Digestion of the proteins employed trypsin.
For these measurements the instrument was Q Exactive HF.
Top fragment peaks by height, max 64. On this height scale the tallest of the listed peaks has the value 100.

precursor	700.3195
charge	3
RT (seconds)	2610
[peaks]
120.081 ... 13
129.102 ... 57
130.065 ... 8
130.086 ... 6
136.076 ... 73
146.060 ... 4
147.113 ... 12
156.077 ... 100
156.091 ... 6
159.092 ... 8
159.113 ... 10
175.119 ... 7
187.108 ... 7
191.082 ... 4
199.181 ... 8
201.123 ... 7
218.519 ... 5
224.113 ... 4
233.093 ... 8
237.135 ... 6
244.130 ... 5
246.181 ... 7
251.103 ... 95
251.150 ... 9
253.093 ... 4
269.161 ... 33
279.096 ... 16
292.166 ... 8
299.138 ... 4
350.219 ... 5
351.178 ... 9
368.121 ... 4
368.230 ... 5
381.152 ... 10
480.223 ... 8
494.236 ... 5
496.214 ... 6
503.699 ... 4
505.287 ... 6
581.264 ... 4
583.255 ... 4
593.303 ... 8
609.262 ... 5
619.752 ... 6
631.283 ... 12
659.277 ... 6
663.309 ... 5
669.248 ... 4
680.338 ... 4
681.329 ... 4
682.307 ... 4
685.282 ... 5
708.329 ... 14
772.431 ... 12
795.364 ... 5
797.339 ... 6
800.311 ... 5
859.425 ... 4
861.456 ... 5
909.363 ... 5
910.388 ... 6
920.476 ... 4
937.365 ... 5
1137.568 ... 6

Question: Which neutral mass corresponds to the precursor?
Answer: It comes to 2097.937 Da, via (m/z − 1.00728) × 3.

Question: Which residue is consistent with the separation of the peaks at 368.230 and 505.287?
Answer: Spacing 137.057 -> histidine (H), residue mass 137.059.

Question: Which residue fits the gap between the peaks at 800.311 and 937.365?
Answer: The residue matching the gap of 137.054 is histidine (H), residue mass 137.059.

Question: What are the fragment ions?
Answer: 136.076: Y immonium, 156.077: y1, 159.113: internal SV-CO, 187.108: internal SV, 237.135: internal HV, 244.130: internal KD, 251.103: a2, 251.150: y2-H2O, 253.093: internal DH, 269.161: y2, 279.096: b2, 292.166: internal YK, 350.219: y3-H2O, 351.178: internal NHV, 368.121: internal DDH, 368.230: y3, 381.152: internal ENH, 480.223: internal ENHV, 494.236: internal IENH, 496.214: internal KDDH, 503.699: b8-H2O 2+, 505.287: y4, 619.752: b10 2+, 685.282: b5, 800.311: b6, 861.456: y7, 937.365: b7

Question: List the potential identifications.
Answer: DYYKDDHSVDIENHVIH
Confidence: very high

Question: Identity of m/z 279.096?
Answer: The annotation at m/z 279.096 is b2, which stands for the first 2 residues (DY), charge 1+.

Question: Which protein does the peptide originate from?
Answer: GPI anchored protein, putative (AFUA_4G09600, Q4WPK6, Aspergillus fumigatus), residues 303 to 319.